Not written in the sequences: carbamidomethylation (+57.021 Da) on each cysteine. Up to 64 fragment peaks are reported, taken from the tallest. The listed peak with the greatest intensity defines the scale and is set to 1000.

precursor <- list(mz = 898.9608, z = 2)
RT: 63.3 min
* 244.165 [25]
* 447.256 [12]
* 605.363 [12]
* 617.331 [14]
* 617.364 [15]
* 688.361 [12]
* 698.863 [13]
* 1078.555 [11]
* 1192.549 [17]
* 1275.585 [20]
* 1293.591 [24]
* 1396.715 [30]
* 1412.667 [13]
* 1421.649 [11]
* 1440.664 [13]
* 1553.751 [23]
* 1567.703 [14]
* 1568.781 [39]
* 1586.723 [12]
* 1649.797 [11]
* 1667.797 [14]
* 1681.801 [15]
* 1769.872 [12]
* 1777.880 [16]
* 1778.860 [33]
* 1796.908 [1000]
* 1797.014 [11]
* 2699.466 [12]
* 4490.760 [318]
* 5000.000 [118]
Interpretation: ATIDYIRDDETFLPK (good, 90%)
Elemental formula: C81H125N19O27 | Precursor error: +4.3 ppm | Cleavages seen: 6 of 14 | Neutral mass: 1795.907 Da
Interpreted peaks:
1796.908 prec
1396.715 y11
244.165 y2
1293.591 b11
1553.751 b13
1275.585 b11-H2O
1192.549 b10
617.331 y10^2
1412.667 a12
698.863 y11^2
1440.664 b12
605.363 y5

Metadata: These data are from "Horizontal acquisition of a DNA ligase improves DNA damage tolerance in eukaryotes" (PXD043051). Sample species: Adineta vaga. Sample conditions: material: whole animal soluble protein extract. The protease here was trypsin. Data were collected on timsTOF Pro.